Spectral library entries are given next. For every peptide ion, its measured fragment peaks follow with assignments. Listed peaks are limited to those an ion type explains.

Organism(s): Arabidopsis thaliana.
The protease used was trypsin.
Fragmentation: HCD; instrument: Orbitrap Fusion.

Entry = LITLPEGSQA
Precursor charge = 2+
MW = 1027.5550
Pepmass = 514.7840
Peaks
84.044 [224] <E-H2O immonium>
86.096 [687] <L/I immonium>
90.055 [101] <y1+>
101.071 [217] <Q immonium>
102.055 [31] <E immonium>
127.050 [35] <internal-GS-H2O>
145.061 [51] <internal-GS>
187.144 [104] <internal-IT-CO>
197.129 [40] <internal-IT-H2O>
198.087 [46] <internal-SQ-H2O>
199.108 [82] <internal-PE-CO>
199.180 [999] <a2+>
200.103 [163] <y2-H2O+>
201.087 [250] <y2-NH3+>
211.144 [29] <internal-LP>
215.139 [98] <internal-IT>
216.098 [71] <internal-SQ>
218.113 [97] <y2+>
227.103 [250] <internal-PE>
227.175 [516] <b2+>
255.108 [40] <internal-GSQ-H2O>
273.120 [39] <internal-GSQ>
284.124 [244] <internal-PEG>
288.119 [63] <y3-NH3+>
310.212 [488] <b3-H2O+>
328.223 [438] <b3+>
340.187 [33] <internal-LPE>
344.156 [39] <y4-H2O+>
345.140 [32] <y4-NH3+>
362.167 [38] <y4+>
371.156 [158] <internal-PEGS>
413.312 [52] <a4+>
423.296 [180] <b4-H2O+>
441.306 [83] <b4+>
499.214 [190] <internal-PEGSQ>
570.250 [121] <y6-H2O+>
571.235 [176] <y6-NH3+>
588.261 [758] <y6+>
701.343 [47] <y7+>
706.413 [37] <b7-H2O+>
793.443 [32] <b8-H2O+>
Confidence: secure

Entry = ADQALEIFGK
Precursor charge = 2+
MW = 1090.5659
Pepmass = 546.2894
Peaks
84.045 [331] <E-H2O immonium>
84.082 [81] <K-NH3 immonium>
86.097 [543] <L/I immonium>
101.072 [642] <Q immonium>
120.082 [128] <F immonium>
129.104 [147] <y1-H2O+>
147.115 [122] <y1+>
159.078 [318] <a2+>
185.131 [64] <internal-AL>
186.127 [111] <y2-H2O+>
187.074 [387] <b2+>
200.106 [72] <internal-QA>
204.137 [499] <y2+>
215.141 [65] <internal-LE-CO>
243.137 [170] <internal-LE>
244.097 [237] <internal-DQ>
296.165 [111] <internal-ALE-H2O>
297.123 [84] <b3-H2O+>
298.109 [82] <b3-NH3+>
314.176 [166] <internal-ALE>
315.135 [407] <b3+>
351.208 [999] <y3+>
356.223 [92] <internal-LEI>
386.172 [147] <b4+>
427.261 [86] <internal-ALEI>
444.260 [505] <y8-H2O++>
444.751 [63] <y8-NH3++>
464.294 [473] <y4+>
575.327 [140] <y5-H2O+>
593.339 [601] <y5+>
706.425 [903] <y6+>
777.464 [825] <y7+>
888.497 [262] <y8-NH3+>
905.523 [185] <y8+>
Confidence: secure

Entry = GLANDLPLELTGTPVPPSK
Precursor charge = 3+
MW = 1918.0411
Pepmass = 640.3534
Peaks
143.117 [323] <a2+>
147.113 [56] <y1+>
169.133 [83] <internal-PV-CO>
171.112 [187] <b2+>
183.149 [100] <internal-LP-CO>
197.128 [77] <internal-PV>
211.144 [138] <internal-LP>
230.077 [51] <internal-ND>
242.149 [59] <b3+>
301.116 [114] <internal-AND>
312.687 [68] <y6++>
331.200 [110] <y3+>
340.187 [141] <internal-PLE>
410.240 [74] <y4-H2O+>
428.251 [999] <y4+>
453.273 [54] <internal-LPLE>
454.193 [65] <b5-NH3+>
567.277 [53] <b6-NH3+>
584.303 [82] <b6+>
624.368 [255] <y6+>
659.376 [153] <y13-H2O++>
664.325 [46] <b7-NH3+>
725.419 [61] <y7+>
764.428 [103] <y8-H2O+>
782.443 [169] <y8+>
883.488 [164] <y9+>
978.557 [92] <y10-H2O+>
1221.673 [56] <y12-NH3+>
1317.736 [119] <y13-H2O+>
Confidence: secure